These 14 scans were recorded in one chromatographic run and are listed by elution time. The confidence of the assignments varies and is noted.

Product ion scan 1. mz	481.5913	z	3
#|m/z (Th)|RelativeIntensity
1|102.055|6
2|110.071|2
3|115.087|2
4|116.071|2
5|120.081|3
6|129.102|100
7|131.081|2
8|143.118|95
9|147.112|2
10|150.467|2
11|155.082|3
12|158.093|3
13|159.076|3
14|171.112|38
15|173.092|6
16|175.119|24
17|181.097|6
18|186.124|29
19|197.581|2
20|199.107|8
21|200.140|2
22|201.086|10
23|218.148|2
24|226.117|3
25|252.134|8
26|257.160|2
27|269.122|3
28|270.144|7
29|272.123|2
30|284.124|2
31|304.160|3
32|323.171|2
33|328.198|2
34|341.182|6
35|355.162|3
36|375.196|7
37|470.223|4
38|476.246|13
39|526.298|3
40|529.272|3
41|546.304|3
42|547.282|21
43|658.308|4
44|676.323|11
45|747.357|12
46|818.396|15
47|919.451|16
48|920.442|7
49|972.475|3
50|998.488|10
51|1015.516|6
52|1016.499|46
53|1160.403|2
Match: AVAGKPTAAEATAQ(deam)R
Confidence: 0.99
Modifications: deamidation on Q14; Monoisotopic mass: 1441.7525 Da; Error: -0.3 ppm; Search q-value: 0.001; Precursor neutral mass: 1441.752 Da
Peak identities: 102.055 Imm-E; 143.118 a2; 155.082 TA-H2O internal; 158.093 y1-NH3; 171.112 b2; 173.092 TA internal; 175.119 y1; 181.097 PT-H2O internal; 186.124 GK internal; 199.107 PT internal; 201.086 AE internal; 252.134 PTA-H2O internal; 257.160 AGK internal; 270.144 PTA internal; 272.123 AAE internal; 304.160 y2; 341.182 PTAA internal; 375.196 y3; 470.223 PTAAE internal; 476.246 y4; 529.272 y5-H2O; 547.282 y5; 658.308 y6-H2O; 676.323 y6; 747.357 y7; 818.396 y8; 919.451 y9; 998.488 y10-H2O; 1016.499 y10

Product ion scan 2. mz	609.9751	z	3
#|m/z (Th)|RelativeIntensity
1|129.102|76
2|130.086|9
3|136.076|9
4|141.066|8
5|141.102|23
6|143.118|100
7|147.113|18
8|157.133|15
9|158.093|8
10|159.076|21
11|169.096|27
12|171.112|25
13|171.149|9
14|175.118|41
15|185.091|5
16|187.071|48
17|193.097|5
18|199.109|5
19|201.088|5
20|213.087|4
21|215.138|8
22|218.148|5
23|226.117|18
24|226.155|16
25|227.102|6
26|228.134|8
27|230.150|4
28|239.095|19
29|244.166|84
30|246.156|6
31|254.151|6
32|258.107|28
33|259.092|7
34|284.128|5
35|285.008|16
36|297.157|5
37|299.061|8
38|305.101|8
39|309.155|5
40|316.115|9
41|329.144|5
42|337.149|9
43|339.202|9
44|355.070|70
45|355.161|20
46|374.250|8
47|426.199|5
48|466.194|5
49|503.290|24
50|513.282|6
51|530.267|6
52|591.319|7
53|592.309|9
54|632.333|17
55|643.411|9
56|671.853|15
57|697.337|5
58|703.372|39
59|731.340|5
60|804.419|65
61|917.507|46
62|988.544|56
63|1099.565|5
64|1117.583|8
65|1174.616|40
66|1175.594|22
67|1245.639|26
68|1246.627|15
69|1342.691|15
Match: AVGEEPAGE(me)GLTAEEKAR
Confidence: 0.45
Precursor neutral mass: 1826.903 Da
Peak identities: 143.118 a2; 158.093 y1-NH3; 171.112 b2; 175.118 y1; 226.117 PAG internal; 228.134 b3; 246.156 y2; 258.107 GE(me)G internal; 316.115 GEE internal; 329.144 AGE(me)G internal; 355.161 EPAG internal; 374.250 y3; 426.199 PAGE(me)G internal; 503.290 y4; 632.333 y5; 671.853 y13^2; 703.372 y6; 804.419 y7; 917.507 y8; 1099.565 y10-H2O; 1117.583 y10; 1245.639 y12; 1342.691 y13

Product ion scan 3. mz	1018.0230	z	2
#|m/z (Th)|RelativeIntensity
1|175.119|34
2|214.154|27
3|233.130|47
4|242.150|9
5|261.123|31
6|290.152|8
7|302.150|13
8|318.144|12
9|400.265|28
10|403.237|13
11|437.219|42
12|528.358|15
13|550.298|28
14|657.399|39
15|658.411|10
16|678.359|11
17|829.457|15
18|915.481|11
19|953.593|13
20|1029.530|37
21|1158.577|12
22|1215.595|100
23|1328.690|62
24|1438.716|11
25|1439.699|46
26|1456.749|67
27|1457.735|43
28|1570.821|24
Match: FGPYLQLGEAEGDEKPKR isolated at M+1
Confidence: 0.99
Modifications: none; Monoisotopic mass: 2033.0218 Da; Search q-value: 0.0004; Precursor neutral mass: 2034.031 Da (M+1 peak)
Peak identities: 175.119 y1; 214.154 LQ-CO internal; 233.130 PY-CO internal; 242.150 LQ internal; 261.123 PY internal; 302.150 b3; 318.144 GPY internal; 400.265 y3; 528.358 y4; 657.399 y5; 829.457 y7; 915.481 y16^2; 1029.530 y9; 1158.577 y10; 1215.595 y11; 1328.690 y12; 1438.716 y13-H2O; 1439.699 y13-NH3; 1456.749 y13

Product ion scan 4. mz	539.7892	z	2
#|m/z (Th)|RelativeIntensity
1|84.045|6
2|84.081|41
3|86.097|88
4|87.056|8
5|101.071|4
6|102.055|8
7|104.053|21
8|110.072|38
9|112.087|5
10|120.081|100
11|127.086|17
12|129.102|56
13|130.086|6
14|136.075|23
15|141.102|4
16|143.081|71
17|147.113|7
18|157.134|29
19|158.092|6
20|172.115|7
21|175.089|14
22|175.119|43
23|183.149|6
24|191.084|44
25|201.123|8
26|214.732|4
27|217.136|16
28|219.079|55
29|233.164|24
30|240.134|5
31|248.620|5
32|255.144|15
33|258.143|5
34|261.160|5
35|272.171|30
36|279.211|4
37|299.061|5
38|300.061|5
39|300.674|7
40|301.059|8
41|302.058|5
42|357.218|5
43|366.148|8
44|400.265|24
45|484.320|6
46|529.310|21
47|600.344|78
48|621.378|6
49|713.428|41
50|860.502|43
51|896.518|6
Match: SMFLAEKPR
Confidence: 0.50
Lower-ranked matches: SMFIAEKPR (confidence 0.50)
The sequence fits with Ile and with Leu.
Precursor neutral mass: 1077.564 Da
Peak identities under the best match: 84.045 Imm-E-H2O; 84.081 Imm-K-NH3; 86.097 Imm-L/I; 102.055 Imm-E; 104.053 Imm-M; 112.087 Imm-R-NH3; 120.081 Imm-F; 158.092 y1-NH3; 175.119 y1; 191.084 a2; 219.079 b2; 233.164 FL-CO internal; 240.134 EK-H2O internal; 255.144 y2-NH3; 258.143 EK internal; 261.160 FL internal; 272.171 y2; 300.674 y5^2; 357.218 y6^2; 366.148 b3; 400.265 y3; 529.310 y4; 600.344 y5; 713.428 y6; 860.502 y7

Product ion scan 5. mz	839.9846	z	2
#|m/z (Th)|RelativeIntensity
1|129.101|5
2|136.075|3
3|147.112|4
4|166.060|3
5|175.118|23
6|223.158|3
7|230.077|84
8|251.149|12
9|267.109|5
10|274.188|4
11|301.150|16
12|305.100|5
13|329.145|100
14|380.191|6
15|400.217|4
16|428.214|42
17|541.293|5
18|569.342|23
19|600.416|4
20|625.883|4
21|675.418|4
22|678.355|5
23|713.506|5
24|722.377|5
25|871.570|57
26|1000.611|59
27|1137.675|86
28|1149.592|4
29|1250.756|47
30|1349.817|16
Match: DNVVIHEGTLAILKR isolated at M+1
Confidence: 0.99
Modifications: none; Monoisotopic mass: 1676.9574 Da; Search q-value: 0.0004; Precursor neutral mass: 1677.955 Da (M+1 peak)
Peak identities: 175.118 y1; 230.077 b2; 251.149 IH internal; 267.109 HE internal; 301.150 a3; 329.145 b3; 380.191 IHE internal; 400.217 a4; 428.214 b4; 541.293 b5; 569.342 y10^2; 600.416 y5; 625.883 y11^2; 675.418 y12^2; 678.355 b6; 713.506 y6; 871.570 y8; 1000.611 y9; 1137.675 y10; 1149.592 b11; 1250.756 y11; 1349.817 y12

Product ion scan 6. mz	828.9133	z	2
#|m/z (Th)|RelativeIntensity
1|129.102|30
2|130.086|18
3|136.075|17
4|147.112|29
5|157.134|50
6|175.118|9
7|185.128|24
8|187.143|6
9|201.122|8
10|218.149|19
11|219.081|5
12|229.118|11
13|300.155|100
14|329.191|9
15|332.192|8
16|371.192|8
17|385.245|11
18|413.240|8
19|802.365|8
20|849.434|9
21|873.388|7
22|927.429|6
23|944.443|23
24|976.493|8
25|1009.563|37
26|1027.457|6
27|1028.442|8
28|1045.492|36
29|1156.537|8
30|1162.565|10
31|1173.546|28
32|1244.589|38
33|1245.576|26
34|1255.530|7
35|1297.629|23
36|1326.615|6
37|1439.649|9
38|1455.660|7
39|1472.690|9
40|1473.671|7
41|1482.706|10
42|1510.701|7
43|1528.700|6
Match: ALDLAQTAAVEGYNAK, carrying a sodium ion in place of a proton (+21.982 Da) at an undetermined site
Confidence: 0.90
Precursor neutral mass: 1655.812 Da
Peak identities: 129.102 y1-H2O; 130.086 y1-NH3; 136.075 Imm-Y; 147.112 y1; 157.134 a2; 185.128 b2; 201.122 y2-NH3; 218.149 y2; 229.118 LD internal; 300.155 b3; 332.192 y3; 385.245 a4; 413.240 b4; 802.365 y7; 944.443 y9; 1045.492 y10; 1162.565 b12; 1173.546 y11; 1244.589 y12; 1455.660 y14-NH3; 1472.690 y14; 1482.706 a15; 1510.701 b15

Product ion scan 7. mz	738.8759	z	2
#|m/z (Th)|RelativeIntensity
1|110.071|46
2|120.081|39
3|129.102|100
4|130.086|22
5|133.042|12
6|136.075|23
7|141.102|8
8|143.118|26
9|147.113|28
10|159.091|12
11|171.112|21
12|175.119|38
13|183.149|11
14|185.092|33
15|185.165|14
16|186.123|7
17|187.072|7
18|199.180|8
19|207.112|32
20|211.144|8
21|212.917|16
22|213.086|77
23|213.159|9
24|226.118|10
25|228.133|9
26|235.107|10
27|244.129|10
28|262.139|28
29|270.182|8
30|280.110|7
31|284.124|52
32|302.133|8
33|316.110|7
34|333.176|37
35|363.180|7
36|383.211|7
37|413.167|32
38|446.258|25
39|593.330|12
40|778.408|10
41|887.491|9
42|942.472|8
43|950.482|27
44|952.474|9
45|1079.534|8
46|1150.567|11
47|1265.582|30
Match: IPDAETANAFIADK isolated at M+1
Confidence: 0.99
Modifications: none; Monoisotopic mass: 1474.7304 Da; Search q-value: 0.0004; Precursor neutral mass: 1475.737 Da (M+1 peak)
Peak identities: 120.081 Imm-F; 129.102 y1-H2O; 130.086 y1-NH3; 147.113 y1; 183.149 a2; 211.144 b2; 244.129 y2-H2O; 262.139 y2; 284.124 PDA internal; 302.133 AET internal; 316.110 DAE internal; 333.176 y3; 413.167 PDAE internal; 446.258 y4; 593.330 y5; 778.408 y7; 950.482 y9; 1079.534 y10; 1150.567 y11; 1265.582 y12

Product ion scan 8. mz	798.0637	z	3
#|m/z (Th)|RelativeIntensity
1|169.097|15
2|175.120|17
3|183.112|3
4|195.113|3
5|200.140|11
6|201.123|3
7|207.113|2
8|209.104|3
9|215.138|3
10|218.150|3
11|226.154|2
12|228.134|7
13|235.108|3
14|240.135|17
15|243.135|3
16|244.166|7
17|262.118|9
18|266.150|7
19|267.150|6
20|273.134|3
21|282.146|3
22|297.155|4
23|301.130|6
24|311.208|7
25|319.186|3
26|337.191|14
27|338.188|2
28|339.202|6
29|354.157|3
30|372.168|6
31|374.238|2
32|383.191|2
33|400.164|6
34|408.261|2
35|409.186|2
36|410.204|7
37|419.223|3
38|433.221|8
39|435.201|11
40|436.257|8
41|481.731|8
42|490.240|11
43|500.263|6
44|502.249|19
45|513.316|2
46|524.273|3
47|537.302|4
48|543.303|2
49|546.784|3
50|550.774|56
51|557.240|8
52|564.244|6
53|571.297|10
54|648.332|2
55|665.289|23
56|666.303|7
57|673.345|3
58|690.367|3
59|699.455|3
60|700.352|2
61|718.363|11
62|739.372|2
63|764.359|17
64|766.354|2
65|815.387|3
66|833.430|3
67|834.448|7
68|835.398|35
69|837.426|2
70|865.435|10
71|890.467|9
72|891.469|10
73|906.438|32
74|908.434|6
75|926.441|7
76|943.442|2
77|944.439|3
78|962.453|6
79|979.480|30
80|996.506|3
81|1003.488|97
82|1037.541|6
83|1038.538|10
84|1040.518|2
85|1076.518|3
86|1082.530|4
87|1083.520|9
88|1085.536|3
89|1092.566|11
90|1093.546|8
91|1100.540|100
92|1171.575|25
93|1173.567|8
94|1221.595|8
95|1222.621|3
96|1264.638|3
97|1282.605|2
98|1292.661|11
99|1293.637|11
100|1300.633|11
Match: no reliable match
Precursor neutral mass: 2391.169 Da

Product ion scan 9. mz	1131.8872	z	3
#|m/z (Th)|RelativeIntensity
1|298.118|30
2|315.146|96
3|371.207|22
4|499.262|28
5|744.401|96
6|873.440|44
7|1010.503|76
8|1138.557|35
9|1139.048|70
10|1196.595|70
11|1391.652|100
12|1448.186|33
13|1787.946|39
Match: ALWQIGADFDHGTGHGIGSYLSVHEGPQSISR isolated at M+1
Confidence: 0.60
Precursor neutral mass: 3392.640 Da (M+1 peak)
Peak identities: 315.146 WQ internal; 371.207 b3; 499.262 b4; 744.401 y7; 873.440 y8; 1010.503 y9; 1138.557 y22^2; 1196.595 y11

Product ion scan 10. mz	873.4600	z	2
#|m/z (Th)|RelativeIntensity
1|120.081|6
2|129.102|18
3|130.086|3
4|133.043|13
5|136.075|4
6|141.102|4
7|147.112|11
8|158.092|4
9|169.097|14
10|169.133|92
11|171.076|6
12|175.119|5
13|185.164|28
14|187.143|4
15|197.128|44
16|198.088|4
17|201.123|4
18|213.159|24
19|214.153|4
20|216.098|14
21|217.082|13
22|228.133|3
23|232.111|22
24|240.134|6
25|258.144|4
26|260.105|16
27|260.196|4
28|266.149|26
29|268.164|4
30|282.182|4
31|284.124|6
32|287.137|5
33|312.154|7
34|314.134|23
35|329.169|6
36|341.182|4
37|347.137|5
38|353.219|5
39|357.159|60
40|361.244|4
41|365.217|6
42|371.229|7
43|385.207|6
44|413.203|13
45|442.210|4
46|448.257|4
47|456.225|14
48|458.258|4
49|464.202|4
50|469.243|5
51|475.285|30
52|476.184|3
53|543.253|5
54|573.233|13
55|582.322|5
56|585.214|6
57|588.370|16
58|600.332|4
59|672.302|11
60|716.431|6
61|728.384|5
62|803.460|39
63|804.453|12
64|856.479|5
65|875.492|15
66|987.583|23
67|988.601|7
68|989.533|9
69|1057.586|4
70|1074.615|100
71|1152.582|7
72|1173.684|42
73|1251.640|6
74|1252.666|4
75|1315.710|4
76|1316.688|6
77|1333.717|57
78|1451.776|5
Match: no peptide assigned
Precursor neutral mass: 1744.905 Da

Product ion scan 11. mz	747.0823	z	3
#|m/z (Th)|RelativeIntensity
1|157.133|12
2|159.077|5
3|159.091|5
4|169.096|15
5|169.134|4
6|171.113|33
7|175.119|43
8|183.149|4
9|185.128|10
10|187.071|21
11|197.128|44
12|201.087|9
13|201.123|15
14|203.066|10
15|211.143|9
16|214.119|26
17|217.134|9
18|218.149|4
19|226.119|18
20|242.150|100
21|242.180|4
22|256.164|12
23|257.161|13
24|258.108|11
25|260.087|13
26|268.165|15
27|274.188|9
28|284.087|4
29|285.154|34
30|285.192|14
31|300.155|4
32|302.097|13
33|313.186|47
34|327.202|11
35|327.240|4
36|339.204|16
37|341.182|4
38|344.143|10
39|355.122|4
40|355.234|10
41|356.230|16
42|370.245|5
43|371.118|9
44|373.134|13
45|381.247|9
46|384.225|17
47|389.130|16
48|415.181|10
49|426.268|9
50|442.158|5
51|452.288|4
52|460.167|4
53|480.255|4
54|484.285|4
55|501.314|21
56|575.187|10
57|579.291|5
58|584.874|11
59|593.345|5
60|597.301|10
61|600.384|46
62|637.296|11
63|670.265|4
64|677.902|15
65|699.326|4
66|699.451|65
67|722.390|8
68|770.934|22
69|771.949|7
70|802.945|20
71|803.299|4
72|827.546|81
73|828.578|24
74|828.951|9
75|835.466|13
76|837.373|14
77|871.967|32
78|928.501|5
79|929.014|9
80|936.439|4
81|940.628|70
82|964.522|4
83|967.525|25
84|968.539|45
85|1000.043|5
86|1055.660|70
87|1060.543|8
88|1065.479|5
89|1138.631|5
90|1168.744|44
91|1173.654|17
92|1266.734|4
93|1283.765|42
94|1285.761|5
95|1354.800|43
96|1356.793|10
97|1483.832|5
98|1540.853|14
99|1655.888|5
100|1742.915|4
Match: AAVAALSDGT(fo)ADLDVKVVQLVR
Confidence: 0.90
Modifications: formylation on T10; Monoisotopic mass: 2238.2220 Da; Error: +1.4 ppm; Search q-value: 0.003; Precursor neutral mass: 2238.225 Da
Peak identities: 175.119 y1; 242.150 b3; 256.164 AAL internal; 257.161 y2-NH3; 258.108 GT(fo)A internal; 260.087 SDG internal; 274.188 y2; 284.087 DGT(fo)-H2O internal; 285.192 a4; 300.155 ADL internal; 302.097 DGT(fo) internal; 313.186 b4; 327.202 VVQ internal; 327.240 VKV internal; 344.143 DLD internal; 355.234 VAAL internal; 356.230 a5; 370.245 y3-NH3; 373.134 DGT(fo)A internal; 384.225 b5; 389.130 SDGT(fo) internal; 415.181 ADLD internal; 584.874 y10^2; 677.902 y12^2; 770.934 y14^2; 871.967 y16^2; 928.501 y17^2; 940.628 y8; 1055.660 y9; 1168.744 y10; 1266.734 y11-NH3; 1283.765 y11; 1354.800 y12; 1483.832 y13; 1540.853 y14; 1655.888 y15; 1742.915 y16

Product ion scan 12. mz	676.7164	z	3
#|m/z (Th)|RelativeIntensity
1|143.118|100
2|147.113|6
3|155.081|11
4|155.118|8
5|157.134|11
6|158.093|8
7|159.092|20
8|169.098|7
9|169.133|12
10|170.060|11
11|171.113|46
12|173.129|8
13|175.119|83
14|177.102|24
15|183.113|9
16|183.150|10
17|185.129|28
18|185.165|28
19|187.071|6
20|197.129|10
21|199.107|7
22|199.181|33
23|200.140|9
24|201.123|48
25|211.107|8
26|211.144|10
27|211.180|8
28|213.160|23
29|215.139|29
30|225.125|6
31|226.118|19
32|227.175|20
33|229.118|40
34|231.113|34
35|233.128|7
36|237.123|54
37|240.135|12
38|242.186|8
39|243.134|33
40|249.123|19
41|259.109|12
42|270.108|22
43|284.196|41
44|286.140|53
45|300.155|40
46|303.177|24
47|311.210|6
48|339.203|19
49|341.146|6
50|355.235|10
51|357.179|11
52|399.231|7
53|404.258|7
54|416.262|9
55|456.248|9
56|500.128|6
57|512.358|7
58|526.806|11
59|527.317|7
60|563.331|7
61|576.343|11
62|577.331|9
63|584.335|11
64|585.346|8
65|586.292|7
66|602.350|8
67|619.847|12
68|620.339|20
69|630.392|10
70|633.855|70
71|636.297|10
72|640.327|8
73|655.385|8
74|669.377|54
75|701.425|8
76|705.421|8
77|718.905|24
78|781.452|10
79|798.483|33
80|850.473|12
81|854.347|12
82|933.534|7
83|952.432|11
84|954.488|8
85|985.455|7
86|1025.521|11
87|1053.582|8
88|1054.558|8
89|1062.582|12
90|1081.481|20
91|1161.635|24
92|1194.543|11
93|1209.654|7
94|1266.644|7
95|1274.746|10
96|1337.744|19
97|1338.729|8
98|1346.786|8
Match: K(me)VAAKPGDSLAVDAVILEFA
Confidence: 0.40
Precursor neutral mass: 2027.127 Da
Peak identities: 237.123 y2; 242.186 b2; 512.358 b5; 526.806 b11^2; 576.343 b12^2; 633.855 b13^2; 669.377 b14^2; 718.905 b15^2; 781.452 b8; 850.473 b9-H2O; 1337.744 b14

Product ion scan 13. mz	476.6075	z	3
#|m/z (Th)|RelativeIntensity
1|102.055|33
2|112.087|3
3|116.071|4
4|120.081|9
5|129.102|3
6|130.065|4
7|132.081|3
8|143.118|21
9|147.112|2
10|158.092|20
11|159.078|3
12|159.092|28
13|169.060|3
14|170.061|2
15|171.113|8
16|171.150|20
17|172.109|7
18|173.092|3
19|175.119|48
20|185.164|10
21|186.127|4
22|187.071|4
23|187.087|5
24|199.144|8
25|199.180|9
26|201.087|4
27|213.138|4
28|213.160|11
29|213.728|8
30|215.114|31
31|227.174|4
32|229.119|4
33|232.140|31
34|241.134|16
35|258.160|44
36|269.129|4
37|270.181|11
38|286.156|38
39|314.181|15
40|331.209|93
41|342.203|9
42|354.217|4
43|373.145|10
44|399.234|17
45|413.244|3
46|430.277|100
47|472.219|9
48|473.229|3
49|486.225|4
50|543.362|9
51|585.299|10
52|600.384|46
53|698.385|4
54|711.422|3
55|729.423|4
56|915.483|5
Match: WVLIDAEGLVVGR isolated at M+1
Confidence: 0.99
Modifications: none; Monoisotopic mass: 1425.7980 Da; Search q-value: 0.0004; Precursor neutral mass: 1426.801 Da (M+1 peak)
Peak identities: 102.055 Imm-E; 112.087 Imm-R-NH3; 143.118 GL-CO internal; 158.092 y1-NH3; 159.078 DA-CO internal; 159.092 Imm-W; 171.113 GL internal; 171.150 VV-CO internal; 173.092 AE-CO internal; 175.119 y1; 185.164 VL-CO internal; 187.071 DA internal; 199.144 VV internal; 199.180 LI-CO internal; 201.087 AE internal; 213.160 VL internal; 215.114 y2-NH3; 227.174 LI internal; 229.119 ID internal; 232.140 y2; 258.160 a2; 270.181 GLV internal; 286.156 b2; 314.181 y3-NH3; 331.209 y3; 342.203 LID internal; 399.234 b3; 413.244 y4-NH3; 430.277 y4; 543.362 y5; 600.384 y6; 698.385 b6; 711.422 y7-H2O; 729.423 y7; 915.483 y9

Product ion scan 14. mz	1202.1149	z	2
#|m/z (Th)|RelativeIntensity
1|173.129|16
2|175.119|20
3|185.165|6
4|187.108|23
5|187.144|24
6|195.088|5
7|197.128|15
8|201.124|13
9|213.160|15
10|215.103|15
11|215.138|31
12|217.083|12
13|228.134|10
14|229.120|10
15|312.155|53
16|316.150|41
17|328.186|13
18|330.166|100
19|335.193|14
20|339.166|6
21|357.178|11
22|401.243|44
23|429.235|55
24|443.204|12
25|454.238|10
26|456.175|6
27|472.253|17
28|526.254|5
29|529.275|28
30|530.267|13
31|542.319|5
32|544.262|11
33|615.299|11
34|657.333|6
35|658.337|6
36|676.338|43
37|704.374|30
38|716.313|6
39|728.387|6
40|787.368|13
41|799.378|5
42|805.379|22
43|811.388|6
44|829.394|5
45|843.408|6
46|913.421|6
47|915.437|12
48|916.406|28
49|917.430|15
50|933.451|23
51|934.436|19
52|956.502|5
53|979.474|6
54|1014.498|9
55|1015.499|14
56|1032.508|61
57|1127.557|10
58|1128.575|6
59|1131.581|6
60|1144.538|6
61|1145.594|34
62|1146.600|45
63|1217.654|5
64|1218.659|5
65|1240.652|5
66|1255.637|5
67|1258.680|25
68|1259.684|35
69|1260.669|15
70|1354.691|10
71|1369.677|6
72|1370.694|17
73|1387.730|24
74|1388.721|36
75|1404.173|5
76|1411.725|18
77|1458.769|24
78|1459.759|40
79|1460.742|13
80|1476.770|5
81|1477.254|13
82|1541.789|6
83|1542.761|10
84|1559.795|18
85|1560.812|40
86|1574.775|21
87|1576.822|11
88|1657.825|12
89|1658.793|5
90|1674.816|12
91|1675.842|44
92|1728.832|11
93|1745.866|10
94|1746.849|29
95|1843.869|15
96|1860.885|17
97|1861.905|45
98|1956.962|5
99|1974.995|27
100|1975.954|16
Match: ITDVLDADTAELIVQEFGHTSK isolated at M+1
Confidence: 0.99
Modifications: none; Monoisotopic mass: 2401.2013 Da; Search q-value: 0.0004; Precursor neutral mass: 2402.215 Da (M+1 peak)
Peak identities: 185.165 VL-CO internal; 187.108 DV-CO internal; 187.144 a2; 195.088 GH internal; 197.128 b2-H2O; 201.124 LD-CO internal; 213.160 VL internal; 215.103 DV internal; 215.138 b2; 217.083 TD internal; 228.134 VQ internal; 229.120 LD internal; 312.155 b3-H2O; 316.150 TDV internal; 328.186 DVL internal; 330.166 b3; 335.193 y3; 339.166 VQE-H2O internal; 357.178 VQE internal; 401.243 a4; 429.235 b4; 443.204 FGHT internal; 454.238 y4-H2O; 472.253 y4; 529.275 y5; 542.319 b5; 657.333 b6; 658.337 y6-H2O; 676.338 y6; 728.387 b7; 787.368 y7-H2O; 805.379 y7; 829.394 y15-NH3^2; 843.408 b8; 915.437 y8-H2O; 916.406 y8-NH3; 933.451 y8; 1014.498 y9-H2O; 1015.499 b10; 1032.508 y9; 1128.575 b21^2; 1144.538 b11; 1145.594 y10; 1146.600 y10 13C; 1240.652 y11-H2O; 1258.680 y11; 1259.684 y11 13C; 1370.694 b13; 1387.730 y12; 1388.721 y12 13C; 1458.769 y13; 1541.789 y14-H2O; 1542.761 y14-NH3; 1559.795 y14; 1657.825 y15-NH3; 1674.816 y15; 1728.832 y16-NH3; 1745.866 y16; 1843.869 y17-NH3; 1860.885 y17; 1956.962 y18-NH3

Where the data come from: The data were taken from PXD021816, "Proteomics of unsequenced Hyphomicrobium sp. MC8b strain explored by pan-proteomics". Organism of origin: Hyphomicrobium sp. MC8b. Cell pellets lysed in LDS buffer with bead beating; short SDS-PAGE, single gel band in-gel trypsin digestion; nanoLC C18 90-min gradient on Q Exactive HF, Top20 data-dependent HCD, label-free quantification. Conditions of this sample: strain: MC8b; material: cells; medium: mineral minimal medium; time: exponential phase; genome: PRJEB40967. Protease for the digest: trypsin. Measured on Q Exactive HF.